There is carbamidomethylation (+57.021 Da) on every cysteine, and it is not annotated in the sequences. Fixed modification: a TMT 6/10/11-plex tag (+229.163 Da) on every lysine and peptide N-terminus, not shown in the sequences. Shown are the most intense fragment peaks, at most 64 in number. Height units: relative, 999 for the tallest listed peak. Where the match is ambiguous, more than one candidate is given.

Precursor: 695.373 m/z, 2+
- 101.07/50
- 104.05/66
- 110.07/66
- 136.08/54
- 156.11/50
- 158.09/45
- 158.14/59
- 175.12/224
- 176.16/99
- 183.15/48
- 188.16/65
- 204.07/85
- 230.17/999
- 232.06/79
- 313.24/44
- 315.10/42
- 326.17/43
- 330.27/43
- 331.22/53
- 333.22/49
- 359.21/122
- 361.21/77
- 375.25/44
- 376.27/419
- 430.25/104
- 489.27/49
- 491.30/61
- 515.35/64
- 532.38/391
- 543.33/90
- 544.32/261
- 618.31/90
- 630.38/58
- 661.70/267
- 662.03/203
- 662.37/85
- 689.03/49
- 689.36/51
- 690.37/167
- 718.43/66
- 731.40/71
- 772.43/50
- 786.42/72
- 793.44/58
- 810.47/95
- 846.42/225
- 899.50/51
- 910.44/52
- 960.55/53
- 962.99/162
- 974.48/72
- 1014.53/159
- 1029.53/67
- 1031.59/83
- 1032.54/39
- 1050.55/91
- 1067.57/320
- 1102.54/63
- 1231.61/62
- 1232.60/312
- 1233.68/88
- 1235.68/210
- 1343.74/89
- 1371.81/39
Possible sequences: {"MQELDQQLR": "confident, 99%"}
Modifications: only the fixed ones
Chemical formula: C55[13C]4H101N16[15N]O19S
Calculated mass: 1388.7285 Da
Matched intensity: 33%
Bonds covered: 8 of 8
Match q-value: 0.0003
Source protein: Septin-type G domain-containing protein (NEMVEDRAFT_v1g240575, A7RTI7)
Location: 36-44
Neutral mass: 1388.731 Da
Ions assigned: 175.12 = y1 | 544.32 = y4 | 772.43 = y6 | 1029.53 = y8 | 361.21 = b1 | 489.27 = b2 | 618.31 = b3 | 731.40 = b4 | 846.42 = b5 | 974.48 = b6 | 1102.54 = b7 | 158.09 = y1-NH3 | 333.22 = a1 | 101.07 = imm Q | 104.05 = imm M | 230.17 = cleaved tag

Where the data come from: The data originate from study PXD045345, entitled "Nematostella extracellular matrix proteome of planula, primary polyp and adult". Species sampled: Nematostella vectensis. Sample conditions: material: decellularized mesoglea (extracellular matrix). enzyme=trypsin. Instrument = Q Exactive.